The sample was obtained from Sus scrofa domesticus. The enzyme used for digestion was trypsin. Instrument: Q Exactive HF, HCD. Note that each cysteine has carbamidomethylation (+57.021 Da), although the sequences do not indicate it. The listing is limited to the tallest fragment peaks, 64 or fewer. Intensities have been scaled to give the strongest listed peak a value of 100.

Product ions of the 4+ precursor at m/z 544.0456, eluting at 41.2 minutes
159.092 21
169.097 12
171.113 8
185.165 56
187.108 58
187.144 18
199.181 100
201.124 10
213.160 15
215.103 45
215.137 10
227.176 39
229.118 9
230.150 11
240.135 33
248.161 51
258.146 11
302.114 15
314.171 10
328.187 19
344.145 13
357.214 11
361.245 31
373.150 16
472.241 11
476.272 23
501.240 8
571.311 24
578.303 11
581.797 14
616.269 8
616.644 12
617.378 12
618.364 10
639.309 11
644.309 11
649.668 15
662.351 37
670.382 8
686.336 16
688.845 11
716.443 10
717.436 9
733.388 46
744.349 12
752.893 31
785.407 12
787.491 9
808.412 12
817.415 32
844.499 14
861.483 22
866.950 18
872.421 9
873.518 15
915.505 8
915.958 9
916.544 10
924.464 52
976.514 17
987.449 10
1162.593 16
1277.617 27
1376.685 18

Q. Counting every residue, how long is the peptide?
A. Number of residues: 18.

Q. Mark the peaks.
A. 248.161 [y2] | 361.245 [y3] | 476.272 [y4] | 662.351 [y5] | 733.388 [y6] | 861.483 [y7] | 976.514 [y8] | 1162.593 [y9] | 581.797 [y9++] | 1277.617 [y10] | 639.309 [y10++] | 1376.685 [y11] | 688.845 [y11++] | 752.893 [y12++] | 817.415 [y13++] | 866.950 [y14++] | 578.303 [y14+++] | 924.464 [y15++] | 616.644 [y15+++] | 649.668 [y16+++] | 227.176 [b2] | 230.150 [y2-H2O] | 808.412 [y13-H2O++] | 915.958 [y15-NH3++] | 199.181 [a2] | 185.165 [LV-CO internal] | 187.108 [VD-CO internal] | 187.144 [IT-CO internal] | 201.124 [VE-CO internal] | 213.160 [LV internal] | 215.103 [VD internal] | 215.137 [IT internal] | 229.118 [VE internal] | 240.135 [EK-H2O internal] | 258.146 [EK internal] | 302.114 [DW internal] | 314.171 [VDV internal] | 328.187 [LVD internal] | 344.145 [DVE internal] | 357.214 [VEK internal] | 373.150 [AWD internal] | 472.241 [DVEK internal] | 159.092 [immonium W]

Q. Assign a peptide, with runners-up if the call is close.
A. ILVDVEKVDWDKAWDITK (high)

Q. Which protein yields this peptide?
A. Alpha-1,4 glucan phosphorylase (PYGB, A0A5G2QWP3), residues 358 to 375 (not unique: other genes encoding it, 15).